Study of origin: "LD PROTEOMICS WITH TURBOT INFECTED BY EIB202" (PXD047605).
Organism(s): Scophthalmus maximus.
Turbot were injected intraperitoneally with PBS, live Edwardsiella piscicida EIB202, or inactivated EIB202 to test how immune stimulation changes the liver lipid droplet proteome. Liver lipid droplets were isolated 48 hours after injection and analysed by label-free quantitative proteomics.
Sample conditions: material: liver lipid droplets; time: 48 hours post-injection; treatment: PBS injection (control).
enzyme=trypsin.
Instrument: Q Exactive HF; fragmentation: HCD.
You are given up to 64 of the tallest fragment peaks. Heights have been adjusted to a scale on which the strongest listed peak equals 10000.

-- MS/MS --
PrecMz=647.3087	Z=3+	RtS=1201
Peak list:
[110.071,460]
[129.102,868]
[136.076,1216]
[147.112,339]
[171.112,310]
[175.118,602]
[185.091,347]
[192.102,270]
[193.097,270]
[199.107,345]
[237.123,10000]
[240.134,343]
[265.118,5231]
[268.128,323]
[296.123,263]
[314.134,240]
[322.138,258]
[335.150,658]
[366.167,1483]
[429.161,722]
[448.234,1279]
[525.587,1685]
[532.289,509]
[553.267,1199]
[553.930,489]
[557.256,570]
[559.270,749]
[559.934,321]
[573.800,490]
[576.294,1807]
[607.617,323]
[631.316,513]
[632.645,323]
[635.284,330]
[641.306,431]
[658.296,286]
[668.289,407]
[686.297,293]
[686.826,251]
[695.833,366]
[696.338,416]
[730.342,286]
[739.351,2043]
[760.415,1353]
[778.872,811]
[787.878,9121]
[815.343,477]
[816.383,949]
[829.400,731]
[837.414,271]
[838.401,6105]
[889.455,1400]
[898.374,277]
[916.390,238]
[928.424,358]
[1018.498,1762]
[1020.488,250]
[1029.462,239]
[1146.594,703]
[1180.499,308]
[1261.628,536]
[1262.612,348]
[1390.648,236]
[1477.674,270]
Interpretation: TYTPSEDKEEIAQIC(cam)R [99%]
Formula: C81H130N22O31S
Calculated mass: 1938.8993 Da
Matched intensity: 84%
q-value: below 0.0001
Measured neutral mass: 1938.904 Da
Order taken from the database: T1-Y2, I11-A12
Fragment annotation:
m/z 136.08: immonium Y
m/z 171.11: int. TP-CO
m/z 175.12: y_1
m/z 185.09: int. PS
m/z 199.11: int. TP
m/z 237.12: a_2
m/z 265.12: b_2
m/z 296.12: int. PSE-H2O
m/z 314.13: int. PSE
m/z 335.15: y_2
m/z 366.17: b_3
m/z 429.16: int. PSED
m/z 448.23: y_3
m/z 525.59: y_13^3
m/z 557.26: int. PSEDK
m/z 559.27: y_4-NH3
m/z 573.80: y_9^2
m/z 576.29: y_4
m/z 631.32: y_10^2
m/z 641.31: parent-H2O^3
m/z 686.30: int. PSEDKE
m/z 686.83: y_11-H2O^2
m/z 695.83: y_11^2
m/z 696.34: y_11^2 isotope
m/z 730.34: y_12-H2O^2
m/z 739.35: y_12^2
m/z 760.42: y_6
m/z 778.87: y_13-H2O^2
m/z 787.88: y_13^2
m/z 829.40: y_14-H2O^2
m/z 838.40: y_14^2
m/z 889.46: y_7
m/z 1018.50: y_8
m/z 1146.59: y_9
m/z 1180.50: b_10
m/z 1261.63: y_10
m/z 1390.65: y_11